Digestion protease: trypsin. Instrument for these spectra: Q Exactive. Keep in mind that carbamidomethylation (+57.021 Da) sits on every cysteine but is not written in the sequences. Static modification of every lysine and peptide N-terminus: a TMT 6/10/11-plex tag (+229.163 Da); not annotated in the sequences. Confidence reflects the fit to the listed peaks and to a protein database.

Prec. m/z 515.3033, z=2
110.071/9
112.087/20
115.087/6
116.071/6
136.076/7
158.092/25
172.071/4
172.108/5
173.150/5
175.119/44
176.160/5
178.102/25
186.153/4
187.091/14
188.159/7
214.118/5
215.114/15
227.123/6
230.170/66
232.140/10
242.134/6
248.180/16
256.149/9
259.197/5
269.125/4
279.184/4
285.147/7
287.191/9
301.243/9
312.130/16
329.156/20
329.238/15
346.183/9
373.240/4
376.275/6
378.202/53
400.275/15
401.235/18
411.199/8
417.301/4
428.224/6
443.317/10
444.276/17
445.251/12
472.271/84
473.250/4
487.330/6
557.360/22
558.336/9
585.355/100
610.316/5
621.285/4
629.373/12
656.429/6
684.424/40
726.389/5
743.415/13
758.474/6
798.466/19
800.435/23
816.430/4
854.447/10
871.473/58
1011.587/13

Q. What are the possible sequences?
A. GNAIVNGR
Confidence: firm, 99%

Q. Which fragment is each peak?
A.
y1 175.119
y2 232.140
y3 346.183
y4 445.251
y5 558.336
y6 629.373
y7 743.415
b1 287.191
b2 401.235
b3 472.271
b4 585.355
b5 684.424
b6 798.466
y1-NH3 158.092
y2-NH3 215.114
y3-NH3 329.156
y4-NH3 428.224
y7-NH3 726.389
a1 259.197
a2 373.240
a3 444.276
a4 557.360
a5 656.429
internal-NG 172.071
internal-VN 214.118
Imm-R-NH3 112.087
tag ion 230.170